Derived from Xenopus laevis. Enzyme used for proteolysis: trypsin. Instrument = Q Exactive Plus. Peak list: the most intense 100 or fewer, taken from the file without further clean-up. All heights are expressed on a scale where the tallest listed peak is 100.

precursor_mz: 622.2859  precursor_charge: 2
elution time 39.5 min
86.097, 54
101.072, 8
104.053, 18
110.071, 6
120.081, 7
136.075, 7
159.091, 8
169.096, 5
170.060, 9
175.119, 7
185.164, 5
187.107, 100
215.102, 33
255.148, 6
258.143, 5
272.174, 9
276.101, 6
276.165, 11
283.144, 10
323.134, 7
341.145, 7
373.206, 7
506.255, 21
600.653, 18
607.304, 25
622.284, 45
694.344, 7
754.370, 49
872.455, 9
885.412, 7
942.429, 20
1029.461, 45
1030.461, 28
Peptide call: DVSGMFTTETR (confident, 99%)
Formula: C51H82N14O20S
Matched intensity: 70%
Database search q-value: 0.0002
Order not fixed by the main ion series: D1-V2, T8-E9
Ion assignments: 104.053 [immonium M] | 120.081 [immonium F] | 175.119 [y1+] | 187.107 [a2+] | 215.102 [b2+] | 276.101 [int. SGM] | 276.165 [y2+] | 341.145 [b4-H2O+] | 506.255 [y4+] | 607.304 [y5+] | 622.284 [parent++] | 754.370 [y6+] | 885.412 [y7+] | 942.429 [y8+] | 1029.461 [y9+] | 1030.461 [y9+ iso1]